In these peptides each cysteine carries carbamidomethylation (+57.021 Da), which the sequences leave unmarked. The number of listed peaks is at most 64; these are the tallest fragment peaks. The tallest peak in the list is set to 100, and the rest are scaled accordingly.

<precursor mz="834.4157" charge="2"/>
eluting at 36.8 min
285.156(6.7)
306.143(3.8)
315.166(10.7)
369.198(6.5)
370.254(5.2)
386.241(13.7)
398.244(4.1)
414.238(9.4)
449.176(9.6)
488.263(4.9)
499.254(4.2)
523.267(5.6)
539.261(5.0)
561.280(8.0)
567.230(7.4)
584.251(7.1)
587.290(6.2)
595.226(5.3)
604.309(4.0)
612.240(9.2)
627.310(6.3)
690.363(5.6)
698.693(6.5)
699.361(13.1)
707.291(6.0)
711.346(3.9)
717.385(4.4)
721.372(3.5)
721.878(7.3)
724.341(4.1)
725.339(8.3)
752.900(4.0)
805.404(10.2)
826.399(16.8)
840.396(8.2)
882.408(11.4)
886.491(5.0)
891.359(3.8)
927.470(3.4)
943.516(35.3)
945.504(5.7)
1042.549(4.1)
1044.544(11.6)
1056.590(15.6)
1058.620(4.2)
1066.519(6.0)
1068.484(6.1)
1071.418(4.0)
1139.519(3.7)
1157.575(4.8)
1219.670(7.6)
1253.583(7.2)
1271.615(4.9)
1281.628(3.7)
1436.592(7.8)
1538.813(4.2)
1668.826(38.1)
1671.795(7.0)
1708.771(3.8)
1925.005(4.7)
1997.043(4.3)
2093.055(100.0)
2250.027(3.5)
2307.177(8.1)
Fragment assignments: b4 449.176, a5 584.251, b5-17 595.226, b5 612.240, y6 690.363, b6 725.339, y14^2+ 752.900, y8 886.491, y9 943.516, y10 1056.590, y11 1219.670
Best hit: YNGNYLGPVDSEIVK
ID confidence: fairly high, 90%
Molecular formula: C75H114N18O25
Matched intensity: 20%
Backbone bonds with an ion: 6 of 14
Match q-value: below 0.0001
From protein: Knr4/Smi1-like domain-containing protein (Fjoh_4156, A5FCA8)
Organism: Flavobacterium johnsoniae
Precursor neutral mass: 1666.817 Da
Residues the ladder does not order: N2-N4, P8-V9, D10-K15

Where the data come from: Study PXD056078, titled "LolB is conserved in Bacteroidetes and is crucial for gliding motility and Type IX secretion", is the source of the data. Species of origin: Flavobacterium johnsoniae. Proteins were proteolysed with trypsin. Acquired on timsTOF Pro.